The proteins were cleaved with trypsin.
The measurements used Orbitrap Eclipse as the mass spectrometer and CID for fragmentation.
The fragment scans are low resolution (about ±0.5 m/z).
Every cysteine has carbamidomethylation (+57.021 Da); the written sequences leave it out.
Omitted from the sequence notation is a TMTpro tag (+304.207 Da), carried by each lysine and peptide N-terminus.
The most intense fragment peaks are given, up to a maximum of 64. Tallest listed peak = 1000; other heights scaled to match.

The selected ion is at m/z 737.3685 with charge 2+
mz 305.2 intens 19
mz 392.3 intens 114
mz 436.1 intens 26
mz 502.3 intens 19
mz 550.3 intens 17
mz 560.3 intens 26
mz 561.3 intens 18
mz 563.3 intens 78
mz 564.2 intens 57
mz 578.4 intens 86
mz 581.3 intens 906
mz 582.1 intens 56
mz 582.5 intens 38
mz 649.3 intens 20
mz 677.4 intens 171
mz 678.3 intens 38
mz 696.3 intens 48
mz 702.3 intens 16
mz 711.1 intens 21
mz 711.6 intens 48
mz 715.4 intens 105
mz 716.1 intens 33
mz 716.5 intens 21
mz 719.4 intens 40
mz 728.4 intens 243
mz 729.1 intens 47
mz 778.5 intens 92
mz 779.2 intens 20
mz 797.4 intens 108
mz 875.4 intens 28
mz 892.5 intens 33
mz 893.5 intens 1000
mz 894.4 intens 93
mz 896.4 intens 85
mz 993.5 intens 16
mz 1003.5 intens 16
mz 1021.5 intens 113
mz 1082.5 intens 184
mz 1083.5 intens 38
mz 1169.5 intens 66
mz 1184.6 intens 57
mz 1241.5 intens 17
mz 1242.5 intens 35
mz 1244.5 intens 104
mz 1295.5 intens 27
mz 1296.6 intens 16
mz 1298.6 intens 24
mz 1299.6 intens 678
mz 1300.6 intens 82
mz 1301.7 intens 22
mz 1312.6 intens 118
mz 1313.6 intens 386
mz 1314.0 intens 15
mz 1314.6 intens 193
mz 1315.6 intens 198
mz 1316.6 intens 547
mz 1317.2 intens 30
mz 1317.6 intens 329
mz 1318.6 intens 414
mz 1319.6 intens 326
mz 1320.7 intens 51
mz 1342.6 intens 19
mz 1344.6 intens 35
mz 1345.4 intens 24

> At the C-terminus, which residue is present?
The residue is arginine (R).

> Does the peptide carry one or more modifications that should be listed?
The answer is no.

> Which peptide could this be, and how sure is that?
SWVTDQYDR
Confidence: 0.99

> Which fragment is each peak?
b1: 392.3
y3-NH3: 436.1
a2: 550.3
b2-H2O: 560.3
y4-H2O: 563.3
b2: 578.4
y4: 581.3
b3: 677.4
y5: 696.3
p-H2O^2: 728.4
b4: 778.5
y6: 797.4
b5-H2O: 875.4
b5: 893.5
b5+i: 894.4
y7: 896.4
b6-H2O: 1003.5
b6: 1021.5
y8: 1082.5
y8+i: 1083.5
b7: 1184.6
b8: 1299.6
b8+i: 1300.6

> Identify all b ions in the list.
b1, b2, b3, b4, b5, b6, b7 and b8.

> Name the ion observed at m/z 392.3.
The peak at m/z 392.3 comes from b1, that is, the first residue (S), charge 1+.

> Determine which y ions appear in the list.
y4, y5, y6, y7 and y8.

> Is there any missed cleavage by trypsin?
No missed sites.